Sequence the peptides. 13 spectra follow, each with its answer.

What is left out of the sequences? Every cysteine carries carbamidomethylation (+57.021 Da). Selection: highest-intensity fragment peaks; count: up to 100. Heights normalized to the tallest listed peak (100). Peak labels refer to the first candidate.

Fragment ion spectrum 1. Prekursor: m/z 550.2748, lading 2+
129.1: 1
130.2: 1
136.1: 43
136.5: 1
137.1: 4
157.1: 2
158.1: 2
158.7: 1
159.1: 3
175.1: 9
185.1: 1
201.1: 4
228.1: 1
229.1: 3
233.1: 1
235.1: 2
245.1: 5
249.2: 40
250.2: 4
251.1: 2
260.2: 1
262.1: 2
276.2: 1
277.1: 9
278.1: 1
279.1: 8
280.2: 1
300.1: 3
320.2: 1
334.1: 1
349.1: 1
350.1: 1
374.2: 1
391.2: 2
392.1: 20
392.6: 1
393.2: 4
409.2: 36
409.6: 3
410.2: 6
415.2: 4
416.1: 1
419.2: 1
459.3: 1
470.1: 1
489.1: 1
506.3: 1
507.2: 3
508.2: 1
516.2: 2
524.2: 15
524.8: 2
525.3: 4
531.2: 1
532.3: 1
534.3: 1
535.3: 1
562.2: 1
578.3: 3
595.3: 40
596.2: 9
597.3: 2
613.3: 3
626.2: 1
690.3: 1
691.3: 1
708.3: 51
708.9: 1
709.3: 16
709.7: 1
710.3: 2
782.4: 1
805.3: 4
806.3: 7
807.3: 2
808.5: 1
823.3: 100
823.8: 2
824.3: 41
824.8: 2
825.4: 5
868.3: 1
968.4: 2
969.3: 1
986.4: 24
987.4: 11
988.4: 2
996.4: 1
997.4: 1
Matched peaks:
175.1,y1
409.2,y3
524.2,y4
595.3,y5
708.3,y6
823.3,y7
986.4,y8
277.1,b2
392.1,b3
157.1,y1-H2O
158.1,y1-NH3
245.1,y2-NH3
391.2,y3-H2O
507.2,y4-NH3
578.3,y5-NH3
805.3,y7-H2O
806.3,y7-NH3
249.2,a2
136.1,immonium Y
508.2,y4-NH3 isotope
596.2,y5 isotope
807.3,y7-NH3 isotope
987.4,y8 isotope
Proposed peptide: LYDLADFSR
Certainty: 0.99
Molecular formula: C50H74N12O16
Error: +0.4 ppm
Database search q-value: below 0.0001
Protein: Polysaccharide pyruvyl transferase domain-containing protein (Tery_3237, Q10ZH2)
Residues: 341-349
Measured neutral mass: 1098.535 Da

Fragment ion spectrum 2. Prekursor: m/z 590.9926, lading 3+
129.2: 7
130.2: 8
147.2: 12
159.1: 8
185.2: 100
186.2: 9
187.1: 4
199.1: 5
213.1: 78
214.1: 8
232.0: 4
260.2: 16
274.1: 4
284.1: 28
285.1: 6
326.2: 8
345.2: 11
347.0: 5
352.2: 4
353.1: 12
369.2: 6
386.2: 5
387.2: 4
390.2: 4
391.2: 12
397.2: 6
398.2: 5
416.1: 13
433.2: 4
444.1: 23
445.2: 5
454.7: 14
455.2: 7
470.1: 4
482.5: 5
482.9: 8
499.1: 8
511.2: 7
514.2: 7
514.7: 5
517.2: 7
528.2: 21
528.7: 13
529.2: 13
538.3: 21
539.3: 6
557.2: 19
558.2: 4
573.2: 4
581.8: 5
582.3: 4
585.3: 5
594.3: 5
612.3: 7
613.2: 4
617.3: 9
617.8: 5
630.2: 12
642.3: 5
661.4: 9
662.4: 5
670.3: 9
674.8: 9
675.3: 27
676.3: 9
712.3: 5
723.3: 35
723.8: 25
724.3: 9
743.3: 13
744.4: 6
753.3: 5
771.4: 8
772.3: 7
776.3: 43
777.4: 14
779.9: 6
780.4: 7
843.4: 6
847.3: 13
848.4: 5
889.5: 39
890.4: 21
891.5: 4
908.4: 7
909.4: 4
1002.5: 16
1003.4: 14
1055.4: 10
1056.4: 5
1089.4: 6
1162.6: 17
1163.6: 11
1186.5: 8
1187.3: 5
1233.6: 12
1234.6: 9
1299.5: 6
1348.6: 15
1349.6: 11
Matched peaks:
147.2,y1
260.2,y2
391.2,y3
675.3,y5
776.3,y6
889.5,y7
1002.5,y8
1162.6,y9
581.8,y9^2
1348.6,y11
674.8,y11^2
723.3,y12^2
482.9,y12^3
779.9,y13^2
213.1,b2
326.2,b3
185.2,a2
538.3,y4 or b5
617.3,y10^2 or b11^2
1233.6,y10 or b11
676.3,y5 isotope
777.4,y6 isotope
890.4,y7 isotope
1163.6,y9 isotope
1349.6,y11 isotope
Proposed peptide: VILPDACILTHFMLK
Certainty: 0.99
Molecular formula: C82H135N19O20S2
Error: -0.7 ppm
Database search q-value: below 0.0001
Protein: Adenylosuccinate lyase (Tery_4169, Q10X49)
Residues: 311-325
Measured neutral mass: 1769.956 Da

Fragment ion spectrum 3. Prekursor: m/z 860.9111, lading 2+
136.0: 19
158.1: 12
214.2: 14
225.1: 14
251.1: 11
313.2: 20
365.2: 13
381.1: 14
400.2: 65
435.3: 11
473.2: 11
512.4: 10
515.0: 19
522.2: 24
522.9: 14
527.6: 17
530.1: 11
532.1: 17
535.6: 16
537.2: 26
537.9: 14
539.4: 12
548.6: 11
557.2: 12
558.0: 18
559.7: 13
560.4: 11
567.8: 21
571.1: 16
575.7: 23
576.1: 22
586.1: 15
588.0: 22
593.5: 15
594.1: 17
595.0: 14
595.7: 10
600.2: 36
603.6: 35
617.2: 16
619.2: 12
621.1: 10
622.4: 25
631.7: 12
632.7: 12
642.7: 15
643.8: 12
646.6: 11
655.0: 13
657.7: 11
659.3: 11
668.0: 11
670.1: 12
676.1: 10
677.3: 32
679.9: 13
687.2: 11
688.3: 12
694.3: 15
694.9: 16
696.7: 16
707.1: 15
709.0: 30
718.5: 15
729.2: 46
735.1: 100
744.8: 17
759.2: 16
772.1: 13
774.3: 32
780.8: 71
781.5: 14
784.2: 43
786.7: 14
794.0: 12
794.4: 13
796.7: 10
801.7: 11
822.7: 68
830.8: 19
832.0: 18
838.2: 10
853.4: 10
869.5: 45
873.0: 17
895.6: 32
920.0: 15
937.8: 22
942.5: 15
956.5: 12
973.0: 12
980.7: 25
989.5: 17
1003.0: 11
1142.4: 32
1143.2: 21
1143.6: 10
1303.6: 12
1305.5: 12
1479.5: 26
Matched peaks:
400.2,y3
515.0,y4
586.1,y5
956.5,y8
1142.4,y10
1305.5,y11
1479.5,y13
225.1,b2-NH3
619.2,b6-NH3
214.2,a2
136.0,immonium Y
Proposed peptide: QISSYGEQLEADPQR
Certainty: 0.90
Molecular formula: C72H113N21O28
Error: +0.7 ppm
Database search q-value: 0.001
Protein: DNA repair protein RecN (Tery_0644, Q118I9)
Residues: 291-305
Measured neutral mass: 1719.808 Da

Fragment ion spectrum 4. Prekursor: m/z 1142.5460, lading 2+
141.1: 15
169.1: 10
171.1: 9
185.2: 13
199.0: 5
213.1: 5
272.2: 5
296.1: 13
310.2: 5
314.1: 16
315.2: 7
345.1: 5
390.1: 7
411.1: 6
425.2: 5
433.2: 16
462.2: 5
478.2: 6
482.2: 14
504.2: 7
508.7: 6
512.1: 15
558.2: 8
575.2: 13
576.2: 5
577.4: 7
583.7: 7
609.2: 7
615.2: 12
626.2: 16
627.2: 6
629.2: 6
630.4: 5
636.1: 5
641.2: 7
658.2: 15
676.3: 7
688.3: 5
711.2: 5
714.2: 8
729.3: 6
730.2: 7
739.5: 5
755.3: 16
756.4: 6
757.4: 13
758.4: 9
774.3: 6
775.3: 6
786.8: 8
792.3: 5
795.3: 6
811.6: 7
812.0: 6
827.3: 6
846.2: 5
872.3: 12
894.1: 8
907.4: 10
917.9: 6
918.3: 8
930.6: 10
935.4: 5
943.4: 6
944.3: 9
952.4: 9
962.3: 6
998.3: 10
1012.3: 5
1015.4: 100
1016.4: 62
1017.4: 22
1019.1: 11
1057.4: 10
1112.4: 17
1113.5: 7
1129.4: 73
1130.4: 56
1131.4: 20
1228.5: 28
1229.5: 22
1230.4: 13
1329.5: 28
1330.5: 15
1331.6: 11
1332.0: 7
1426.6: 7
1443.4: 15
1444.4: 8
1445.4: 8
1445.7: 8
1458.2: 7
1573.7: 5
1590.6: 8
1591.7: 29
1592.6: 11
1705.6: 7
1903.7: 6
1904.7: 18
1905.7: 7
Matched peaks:
425.2,y3
512.1,y4
626.2,y5
755.3,y6
918.3,y7
1015.4,y8
1129.4,y9
1228.5,y10
615.2,y10^2
1329.5,y11
1443.4,y12
1590.6,y13
1705.6,y14
1903.7,y16
952.4,y16^2
213.1,b2
310.2,b3
478.2,b5
609.2,y5-NH3
998.3,y8-NH3
1112.4,y9-NH3
1426.6,y12-NH3
1573.7,y13-NH3
786.8,y13-H2O^2
676.3,b7-H2O
185.2,a2
627.2,y5 isotope
756.4,y6 isotope
1016.4,y8 isotope
1113.5,y9-NH3 isotope
1130.4,y9 isotope
1229.5,y10 isotope
1330.5,y11 isotope
1444.4,y12 isotope
Proposed peptide: VIPAPTDFNTVNPYENSSYR
Certainty: 0.99
Molecular formula: C102H150N26O34
Error: -1.5 ppm
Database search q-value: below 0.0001
Protein: DUF218 domain-containing protein (Tery_4400, Q10WI6)
Residues: 215-234
Measured neutral mass: 2283.077 Da

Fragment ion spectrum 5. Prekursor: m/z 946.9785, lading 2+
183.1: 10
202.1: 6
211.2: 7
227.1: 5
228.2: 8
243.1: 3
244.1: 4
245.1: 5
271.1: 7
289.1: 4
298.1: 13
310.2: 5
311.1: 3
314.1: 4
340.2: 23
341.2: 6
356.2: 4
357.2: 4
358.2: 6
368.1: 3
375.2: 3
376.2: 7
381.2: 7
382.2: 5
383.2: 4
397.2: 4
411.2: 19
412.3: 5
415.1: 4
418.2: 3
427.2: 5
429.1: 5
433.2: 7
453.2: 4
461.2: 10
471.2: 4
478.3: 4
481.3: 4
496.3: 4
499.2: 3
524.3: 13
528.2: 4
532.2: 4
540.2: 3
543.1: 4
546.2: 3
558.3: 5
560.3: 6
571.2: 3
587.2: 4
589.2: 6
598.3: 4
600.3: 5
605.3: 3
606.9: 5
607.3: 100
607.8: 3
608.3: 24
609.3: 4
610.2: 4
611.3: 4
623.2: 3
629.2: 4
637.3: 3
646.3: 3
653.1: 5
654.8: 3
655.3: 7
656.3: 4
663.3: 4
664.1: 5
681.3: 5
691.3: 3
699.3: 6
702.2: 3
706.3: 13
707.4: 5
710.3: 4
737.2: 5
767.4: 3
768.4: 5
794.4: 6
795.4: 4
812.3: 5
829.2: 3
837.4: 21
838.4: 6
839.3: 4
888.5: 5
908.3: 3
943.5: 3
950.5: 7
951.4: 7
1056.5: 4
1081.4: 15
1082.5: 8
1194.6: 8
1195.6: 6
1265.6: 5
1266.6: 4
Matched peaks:
310.2,y2
381.2,y3
607.3,y5
706.3,y6
837.4,y7
950.5,y8
1081.4,y9
1194.6,y10
1265.6,y11
202.1,b3
289.1,b4
499.2,b6
699.3,b8
812.3,b9
943.5,b10
1056.5,b11
271.1,b4-H2O
368.1,b5-H2O
481.3,b6-H2O
681.3,b8-H2O
794.4,b9-H2O
358.2,a5
471.2,a6
600.3,a7
707.4,y6 isotope
838.4,y7 isotope
1082.5,y9 isotope
1195.6,y10 isotope
1266.6,y11 isotope
Proposed peptide: SGGSPLEALMIMVPEAYK
Certainty: 0.99
Molecular formula: C84H137N19O26S2
Error: +0.0 ppm
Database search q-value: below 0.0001
Protein: glutamate synthase (ferredoxin) (Tery_0466, Q119A1)
Residues: 310-327
Measured neutral mass: 1891.942 Da

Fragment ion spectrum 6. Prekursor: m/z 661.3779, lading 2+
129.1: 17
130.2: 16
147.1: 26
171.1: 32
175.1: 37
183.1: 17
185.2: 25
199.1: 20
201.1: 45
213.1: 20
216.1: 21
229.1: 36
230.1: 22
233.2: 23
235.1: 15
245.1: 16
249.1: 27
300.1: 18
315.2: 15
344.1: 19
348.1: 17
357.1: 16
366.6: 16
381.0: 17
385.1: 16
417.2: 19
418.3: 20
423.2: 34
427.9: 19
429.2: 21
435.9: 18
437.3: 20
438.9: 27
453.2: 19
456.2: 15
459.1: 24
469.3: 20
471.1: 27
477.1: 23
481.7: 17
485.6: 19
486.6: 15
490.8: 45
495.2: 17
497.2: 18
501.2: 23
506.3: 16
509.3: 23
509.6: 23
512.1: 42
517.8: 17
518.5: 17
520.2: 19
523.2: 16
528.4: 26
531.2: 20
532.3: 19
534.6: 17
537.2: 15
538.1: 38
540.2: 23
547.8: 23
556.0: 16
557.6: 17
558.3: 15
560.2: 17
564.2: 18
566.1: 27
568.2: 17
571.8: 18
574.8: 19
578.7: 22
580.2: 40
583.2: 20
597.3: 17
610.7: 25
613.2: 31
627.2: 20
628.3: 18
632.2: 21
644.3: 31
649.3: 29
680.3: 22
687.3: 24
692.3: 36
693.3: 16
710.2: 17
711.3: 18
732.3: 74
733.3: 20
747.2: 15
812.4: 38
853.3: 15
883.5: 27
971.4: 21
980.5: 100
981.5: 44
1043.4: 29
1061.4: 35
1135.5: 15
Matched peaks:
147.1,y1
469.3,y4
711.3,y6
812.4,y7
883.5,y8
980.5,y9
490.8,y9^2
229.1,b2
129.1,y1-H2O
315.2,y3-NH3
201.1,a2
981.5,y9 isotope
Proposed peptide: DLIPATLEHGKK
Certainty: 0.99
Molecular formula: C59H100N16O18
Error: +0.8 ppm
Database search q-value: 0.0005
Protein: Isocitrate dehydrogenase [NADP] (Tery_0071, Q11A94)
Residues: 182-193
Measured neutral mass: 1320.741 Da

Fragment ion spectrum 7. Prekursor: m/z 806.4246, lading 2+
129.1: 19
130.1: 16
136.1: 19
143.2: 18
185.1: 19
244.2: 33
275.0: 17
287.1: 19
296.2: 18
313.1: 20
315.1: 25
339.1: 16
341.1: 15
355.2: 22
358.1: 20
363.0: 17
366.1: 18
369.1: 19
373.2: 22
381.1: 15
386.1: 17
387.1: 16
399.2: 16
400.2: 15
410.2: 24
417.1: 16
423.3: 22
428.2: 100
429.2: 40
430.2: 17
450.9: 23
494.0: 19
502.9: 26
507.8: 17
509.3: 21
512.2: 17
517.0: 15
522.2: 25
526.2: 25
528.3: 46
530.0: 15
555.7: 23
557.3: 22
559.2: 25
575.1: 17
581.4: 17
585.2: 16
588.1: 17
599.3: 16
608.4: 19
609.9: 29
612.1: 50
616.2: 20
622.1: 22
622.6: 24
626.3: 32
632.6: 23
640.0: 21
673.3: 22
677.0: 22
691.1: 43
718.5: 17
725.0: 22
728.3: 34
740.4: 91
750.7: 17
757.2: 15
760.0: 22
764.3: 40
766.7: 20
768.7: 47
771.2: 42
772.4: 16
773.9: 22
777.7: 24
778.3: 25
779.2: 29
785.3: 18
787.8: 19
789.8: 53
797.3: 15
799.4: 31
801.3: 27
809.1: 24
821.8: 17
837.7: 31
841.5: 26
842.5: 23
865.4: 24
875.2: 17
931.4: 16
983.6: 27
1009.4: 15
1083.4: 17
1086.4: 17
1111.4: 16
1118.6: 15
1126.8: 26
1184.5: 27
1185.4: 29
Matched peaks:
557.3,y4
771.2,y6
1184.5,y10
315.1,b3
428.2,b4
728.3,b7
841.5,b8
129.1,y1-H2O
410.2,b4-H2O
287.1,a3
797.3,parent-H2O^2
136.1,immonium Y
429.2,b4 isotope
Proposed peptide: SQVIQTALLTSYCK
Certainty: 0.85
Molecular formula: C70H118N18O23S
Error: +0.5 ppm
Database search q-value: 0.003
Protein: Nephrocystin 3-like N-terminal domain-containing protein (Tery_3205, Q10ZJ9)
Residues: 37-50
Measured neutral mass: 1610.835 Da

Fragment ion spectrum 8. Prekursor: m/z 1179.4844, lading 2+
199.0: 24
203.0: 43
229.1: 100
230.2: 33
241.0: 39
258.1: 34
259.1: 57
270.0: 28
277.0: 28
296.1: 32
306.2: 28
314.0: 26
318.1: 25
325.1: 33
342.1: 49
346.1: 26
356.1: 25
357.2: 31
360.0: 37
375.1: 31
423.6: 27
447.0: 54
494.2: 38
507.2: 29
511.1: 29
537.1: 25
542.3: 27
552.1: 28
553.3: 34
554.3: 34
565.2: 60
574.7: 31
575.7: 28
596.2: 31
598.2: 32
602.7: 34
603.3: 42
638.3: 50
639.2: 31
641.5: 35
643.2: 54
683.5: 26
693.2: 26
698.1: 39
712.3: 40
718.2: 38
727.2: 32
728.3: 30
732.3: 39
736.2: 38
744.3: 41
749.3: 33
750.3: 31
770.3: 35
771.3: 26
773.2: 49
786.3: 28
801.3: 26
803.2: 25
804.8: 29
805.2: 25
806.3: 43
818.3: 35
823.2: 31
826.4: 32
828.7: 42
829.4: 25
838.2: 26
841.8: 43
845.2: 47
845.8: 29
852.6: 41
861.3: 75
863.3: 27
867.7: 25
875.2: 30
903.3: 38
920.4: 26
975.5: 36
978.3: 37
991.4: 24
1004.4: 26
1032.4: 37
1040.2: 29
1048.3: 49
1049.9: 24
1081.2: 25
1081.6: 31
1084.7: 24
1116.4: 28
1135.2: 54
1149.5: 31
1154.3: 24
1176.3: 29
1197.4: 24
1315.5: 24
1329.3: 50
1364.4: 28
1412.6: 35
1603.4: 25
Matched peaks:
277.0,y2
447.0,y4
736.2,y7
1081.6,y10
507.2,b5
749.3,b7
863.3,b8
920.4,b9
1149.5,b11
1364.4,b13
318.1,b3-H2O
375.1,b4-H2O
603.3,b6-H2O
732.3,b7-NH3
Proposed peptide: FTSGNNQNGNDQSEETTSAVEE
Certainty: 0.90
Molecular formula: C92H140N28O45
Error: +0.6 ppm
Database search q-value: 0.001
Protein: Uncharacterized protein (Tery_0741, Q118A2)
Residues: 39-60
Measured neutral mass: 2356.954 Da

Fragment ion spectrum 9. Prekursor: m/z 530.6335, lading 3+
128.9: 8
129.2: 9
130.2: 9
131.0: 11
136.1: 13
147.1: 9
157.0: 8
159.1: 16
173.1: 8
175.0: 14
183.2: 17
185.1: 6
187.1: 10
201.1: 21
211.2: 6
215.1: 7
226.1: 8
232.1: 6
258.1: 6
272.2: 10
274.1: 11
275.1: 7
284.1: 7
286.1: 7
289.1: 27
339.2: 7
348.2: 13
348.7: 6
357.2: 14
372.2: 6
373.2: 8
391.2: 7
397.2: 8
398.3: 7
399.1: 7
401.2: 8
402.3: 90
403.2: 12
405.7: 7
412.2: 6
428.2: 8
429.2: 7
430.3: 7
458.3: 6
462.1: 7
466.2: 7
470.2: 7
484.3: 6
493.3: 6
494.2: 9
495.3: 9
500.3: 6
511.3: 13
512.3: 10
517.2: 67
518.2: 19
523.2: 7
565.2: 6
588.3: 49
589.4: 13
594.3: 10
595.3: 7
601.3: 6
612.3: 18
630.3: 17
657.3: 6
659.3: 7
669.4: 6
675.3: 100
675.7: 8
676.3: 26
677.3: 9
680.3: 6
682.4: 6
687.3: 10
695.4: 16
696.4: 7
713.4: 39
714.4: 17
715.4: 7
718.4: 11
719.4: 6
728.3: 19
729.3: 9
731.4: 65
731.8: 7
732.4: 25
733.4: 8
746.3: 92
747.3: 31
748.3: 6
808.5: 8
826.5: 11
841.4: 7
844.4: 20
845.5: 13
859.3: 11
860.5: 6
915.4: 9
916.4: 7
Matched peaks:
175.0,y1
232.1,y2
289.1,y3
402.3,y4
517.2,y5
588.3,y6
675.3,y7
746.3,y8
859.3,y9
428.2,b4
630.3,b6
844.4,b8
915.4,b9
458.3,b9^2
157.0,y1-H2O
657.3,y7-H2O
511.3,b5-H2O
612.3,b6-H2O
713.4,b7-H2O
826.5,b8-H2O
731.4,b7 or y15^2
403.2,y4 isotope
518.2,y5 isotope
589.4,y6 isotope
747.3,y8 isotope
845.5,b8 isotope
860.5,y9 isotope
916.4,b9 isotope
Proposed peptide: KSVLTTTIASADLGGR
Certainty: 0.99
Molecular formula: C67H120N20O24
Error: +0.1 ppm
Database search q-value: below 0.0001
Protein: Phycobilisome protein (Tery_0983, Q117G1)
Residues: 2-17
Measured neutral mass: 1588.879 Da

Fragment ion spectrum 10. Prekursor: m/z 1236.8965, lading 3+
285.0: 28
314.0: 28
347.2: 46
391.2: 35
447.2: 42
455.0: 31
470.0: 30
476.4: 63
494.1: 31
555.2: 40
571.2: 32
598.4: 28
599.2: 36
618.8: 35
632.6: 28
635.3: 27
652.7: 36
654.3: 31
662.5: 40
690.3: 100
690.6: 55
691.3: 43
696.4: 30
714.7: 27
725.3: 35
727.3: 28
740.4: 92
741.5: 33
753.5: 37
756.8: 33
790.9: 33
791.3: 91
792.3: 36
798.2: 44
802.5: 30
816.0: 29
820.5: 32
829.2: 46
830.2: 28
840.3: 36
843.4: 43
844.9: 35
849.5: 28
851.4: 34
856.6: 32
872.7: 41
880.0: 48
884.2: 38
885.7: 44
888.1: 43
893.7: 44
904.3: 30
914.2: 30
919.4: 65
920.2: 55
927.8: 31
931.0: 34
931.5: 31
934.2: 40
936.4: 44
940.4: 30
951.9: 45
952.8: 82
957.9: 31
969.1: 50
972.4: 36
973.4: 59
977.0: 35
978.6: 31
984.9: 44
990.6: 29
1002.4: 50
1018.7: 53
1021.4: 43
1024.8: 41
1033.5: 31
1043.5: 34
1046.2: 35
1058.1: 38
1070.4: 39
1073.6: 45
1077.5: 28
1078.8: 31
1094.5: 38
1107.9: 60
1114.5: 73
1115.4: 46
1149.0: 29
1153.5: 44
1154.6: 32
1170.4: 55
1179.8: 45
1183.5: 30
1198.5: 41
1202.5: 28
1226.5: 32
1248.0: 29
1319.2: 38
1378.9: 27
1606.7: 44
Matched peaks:
347.2,y3
476.4,y4
690.3,y6
791.3,y7
919.4,y8
1378.9,y12
1018.7,y18^2
314.0,b3
555.2,b5
840.3,b8
598.4,a6
792.3,y7 isotope
Proposed peptide: SPEIQADVDSQTSSEVSVDENLETQTQTDVEAEK
Certainty: 0.90
Molecular formula: C150H242N40O69
Error: +0.5 ppm
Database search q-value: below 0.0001
Protein: Tetratricopeptide TPR_2 (Tery_3314, Q10ZA6)
Measured neutral mass: 3707.668 Da

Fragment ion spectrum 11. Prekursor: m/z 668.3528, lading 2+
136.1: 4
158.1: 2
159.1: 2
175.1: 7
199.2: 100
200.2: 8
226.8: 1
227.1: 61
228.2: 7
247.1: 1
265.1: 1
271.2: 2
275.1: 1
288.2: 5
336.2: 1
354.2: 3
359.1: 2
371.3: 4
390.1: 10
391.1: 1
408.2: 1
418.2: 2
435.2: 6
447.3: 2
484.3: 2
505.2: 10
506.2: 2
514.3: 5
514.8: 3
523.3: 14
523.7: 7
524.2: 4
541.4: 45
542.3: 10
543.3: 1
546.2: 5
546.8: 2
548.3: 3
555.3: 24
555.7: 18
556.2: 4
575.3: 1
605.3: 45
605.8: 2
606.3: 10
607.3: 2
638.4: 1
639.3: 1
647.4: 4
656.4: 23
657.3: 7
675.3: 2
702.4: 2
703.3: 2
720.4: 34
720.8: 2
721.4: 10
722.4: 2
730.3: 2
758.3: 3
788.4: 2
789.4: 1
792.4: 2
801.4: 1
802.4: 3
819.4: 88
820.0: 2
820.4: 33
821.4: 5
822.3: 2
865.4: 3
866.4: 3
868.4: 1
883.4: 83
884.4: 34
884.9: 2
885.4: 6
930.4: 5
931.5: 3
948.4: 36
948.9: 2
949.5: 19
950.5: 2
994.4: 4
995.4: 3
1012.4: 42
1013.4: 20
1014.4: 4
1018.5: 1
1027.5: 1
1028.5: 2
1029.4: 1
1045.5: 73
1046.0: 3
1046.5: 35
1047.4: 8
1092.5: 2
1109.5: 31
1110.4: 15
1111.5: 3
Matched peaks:
175.1,y1
288.2,y2
548.3,y4
605.3,y5
720.4,y6
883.4,y7
1012.4,y8
1109.5,y9
555.3,y9^2
227.1,b2
788.4,b7
865.4,y7-H2O
994.4,y8-H2O
1092.5,y9-NH3
199.2,a2
136.1,immonium Y
789.4,b7 isotope
884.4,y7 isotope
1013.4,y8 isotope
1110.4,y9 isotope
Proposed peptide: IIPEYDGLM(+15.99)IR
Certainty: 0.99
Molecular formula: C60H98N14O18S
Error: +0.5 ppm
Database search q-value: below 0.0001
Protein: D-3-phosphoglycerate dehydrogenase (Tery_4196, Q10X24)
Residues: 38-48
Measured neutral mass: 1334.691 Da

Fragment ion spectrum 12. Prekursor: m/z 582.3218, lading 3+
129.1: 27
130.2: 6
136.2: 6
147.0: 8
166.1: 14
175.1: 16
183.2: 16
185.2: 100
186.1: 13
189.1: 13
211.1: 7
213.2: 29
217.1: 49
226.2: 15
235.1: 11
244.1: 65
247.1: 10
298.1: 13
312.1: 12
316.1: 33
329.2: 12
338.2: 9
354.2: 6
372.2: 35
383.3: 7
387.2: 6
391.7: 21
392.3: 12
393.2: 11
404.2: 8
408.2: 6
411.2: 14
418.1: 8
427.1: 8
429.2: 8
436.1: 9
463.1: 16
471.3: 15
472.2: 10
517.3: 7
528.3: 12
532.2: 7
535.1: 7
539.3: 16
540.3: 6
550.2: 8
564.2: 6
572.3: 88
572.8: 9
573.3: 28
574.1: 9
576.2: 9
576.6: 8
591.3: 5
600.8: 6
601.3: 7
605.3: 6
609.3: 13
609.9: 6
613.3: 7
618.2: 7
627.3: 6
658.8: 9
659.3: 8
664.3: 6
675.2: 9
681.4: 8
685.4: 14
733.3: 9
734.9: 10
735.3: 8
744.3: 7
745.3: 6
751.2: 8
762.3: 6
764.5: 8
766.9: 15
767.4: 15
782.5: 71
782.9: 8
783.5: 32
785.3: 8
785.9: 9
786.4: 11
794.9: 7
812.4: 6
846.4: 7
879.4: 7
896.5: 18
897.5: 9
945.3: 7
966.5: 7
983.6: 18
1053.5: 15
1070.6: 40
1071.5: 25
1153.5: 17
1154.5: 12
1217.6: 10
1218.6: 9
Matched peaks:
147.0,y1
244.1,y2
372.2,y3
471.3,y4
572.3,y5
685.4,y6
782.5,y7
391.7,y7^2
896.5,y8
983.6,y9
1070.6,y10
1217.6,y11
609.3,y11^2
658.8,y12^2
766.9,y14^2
213.2,b2
429.2,b4
528.3,b5
675.2,b6
762.3,b7
129.1,y1-H2O
226.2,y2-H2O
354.2,y3-H2O
764.5,y7-H2O
966.5,y9-NH3
1053.5,y10-NH3
411.2,b4-H2O
744.3,b7-H2O
185.2,a2
576.6,parent-H2O^3
897.5,y8 isotope
1071.5,y10 isotope
1218.6,y11 isotope
Proposed peptide: IVSEVM(+15.99)SSNPITVKPK
Certainty: 0.99
Molecular formula: C76H133N19O25S
Error: -0.3 ppm
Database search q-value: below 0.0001
Protein: Putative signal transduction protein with CBS domains (Tery_2240, Q112V5)
Residues: 5-20
Measured neutral mass: 1743.944 Da

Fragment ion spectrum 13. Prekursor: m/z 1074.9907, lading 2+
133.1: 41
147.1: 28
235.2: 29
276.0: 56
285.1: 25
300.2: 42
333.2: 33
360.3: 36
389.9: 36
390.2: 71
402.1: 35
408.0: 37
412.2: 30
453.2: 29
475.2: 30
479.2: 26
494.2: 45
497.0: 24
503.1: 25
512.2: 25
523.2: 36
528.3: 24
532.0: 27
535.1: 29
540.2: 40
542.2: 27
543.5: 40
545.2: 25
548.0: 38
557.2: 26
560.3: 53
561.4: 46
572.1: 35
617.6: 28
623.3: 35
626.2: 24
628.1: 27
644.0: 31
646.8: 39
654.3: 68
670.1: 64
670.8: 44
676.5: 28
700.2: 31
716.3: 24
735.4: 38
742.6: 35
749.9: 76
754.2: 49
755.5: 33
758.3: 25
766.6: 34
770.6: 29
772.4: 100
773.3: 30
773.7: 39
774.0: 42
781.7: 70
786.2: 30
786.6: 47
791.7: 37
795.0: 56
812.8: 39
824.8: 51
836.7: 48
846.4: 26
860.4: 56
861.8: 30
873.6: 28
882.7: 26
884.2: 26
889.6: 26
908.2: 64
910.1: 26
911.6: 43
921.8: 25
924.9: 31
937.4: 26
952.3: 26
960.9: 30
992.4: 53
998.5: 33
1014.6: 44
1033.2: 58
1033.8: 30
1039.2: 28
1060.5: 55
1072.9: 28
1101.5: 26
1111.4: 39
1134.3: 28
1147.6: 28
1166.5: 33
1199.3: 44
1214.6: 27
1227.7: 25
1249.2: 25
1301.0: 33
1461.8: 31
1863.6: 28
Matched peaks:
147.1,y1
333.2,y3
560.3,y5
772.4,y7
873.6,y8
937.4,y17^2
276.0,b2
390.2,b3
503.1,b4
1147.6,b10
542.2,y5-H2O
557.2,y10-H2O^2
1214.6,y11-H2O
572.1,b5-H2O
786.2,b7-NH3
133.1,a1
475.2,a4
773.3,y7 isotope
Proposed peptide: CDNLSVNNTEETPDNLVSK
Certainty: 0.99
Molecular formula: C86H141N25O37S
Error: +1.3 ppm
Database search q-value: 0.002
Protein: CTP synthase (pyrG, Q110M9)
Residues: 548-566
Measured neutral mass: 2147.967 Da

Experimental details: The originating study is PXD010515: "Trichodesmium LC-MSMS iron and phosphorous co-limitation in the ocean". Material from Trichodesmium erythraeum IMS101 was analysed. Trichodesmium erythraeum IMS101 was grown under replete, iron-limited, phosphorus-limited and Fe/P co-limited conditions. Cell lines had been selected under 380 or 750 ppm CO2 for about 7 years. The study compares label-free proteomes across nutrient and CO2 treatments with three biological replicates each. The sample: strain: IMS101. Digestion of the proteins employed trypsin. Mass spectrometer: Orbitrap Fusion. Low-resolution MS/MS; allow 0.5 m/z on fragment masses.